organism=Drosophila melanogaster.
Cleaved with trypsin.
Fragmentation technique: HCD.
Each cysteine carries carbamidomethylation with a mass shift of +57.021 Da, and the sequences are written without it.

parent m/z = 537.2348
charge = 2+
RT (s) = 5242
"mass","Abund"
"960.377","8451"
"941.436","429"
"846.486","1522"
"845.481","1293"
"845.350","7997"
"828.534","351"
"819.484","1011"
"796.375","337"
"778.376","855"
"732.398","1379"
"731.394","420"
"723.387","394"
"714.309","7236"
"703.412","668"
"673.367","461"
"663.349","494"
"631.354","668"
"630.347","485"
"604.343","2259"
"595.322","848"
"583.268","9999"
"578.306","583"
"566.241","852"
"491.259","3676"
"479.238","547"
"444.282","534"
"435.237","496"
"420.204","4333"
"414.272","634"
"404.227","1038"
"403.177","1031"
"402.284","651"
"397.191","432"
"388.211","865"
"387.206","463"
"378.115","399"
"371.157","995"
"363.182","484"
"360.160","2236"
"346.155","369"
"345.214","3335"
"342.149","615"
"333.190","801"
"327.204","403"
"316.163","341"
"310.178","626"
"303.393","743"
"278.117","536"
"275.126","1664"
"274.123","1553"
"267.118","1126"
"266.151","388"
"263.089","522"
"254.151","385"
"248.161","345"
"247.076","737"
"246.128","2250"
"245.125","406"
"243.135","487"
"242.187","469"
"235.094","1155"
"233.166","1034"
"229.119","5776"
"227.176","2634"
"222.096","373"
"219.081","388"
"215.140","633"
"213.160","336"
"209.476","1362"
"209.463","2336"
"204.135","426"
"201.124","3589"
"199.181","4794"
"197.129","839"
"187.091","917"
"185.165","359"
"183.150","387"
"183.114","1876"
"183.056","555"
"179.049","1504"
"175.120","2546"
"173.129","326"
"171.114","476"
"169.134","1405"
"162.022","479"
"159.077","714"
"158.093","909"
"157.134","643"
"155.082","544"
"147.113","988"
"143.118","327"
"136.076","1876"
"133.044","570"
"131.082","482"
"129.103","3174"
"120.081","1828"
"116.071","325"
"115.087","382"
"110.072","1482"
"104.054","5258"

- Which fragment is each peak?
  104.054  imm(M)
136.076  imm(Y)
158.093  y1-NH3
175.120  y1
201.124  a2
219.081  DM-CO internal
229.119  b2
235.094  MM-CO internal
247.076  DM internal
263.089  MM internal
278.117  YGG internal
342.149  b3-H2O
346.155  y3-NH3
360.160  b3
363.182  y3
378.115  DMM internal
403.177  y4-NH3
420.204  y4
566.241  y5-NH3
583.268  y5
714.309  y6
845.350  y7
960.377  y8

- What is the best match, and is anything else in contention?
  IDMMYGGMR (prob. 99%)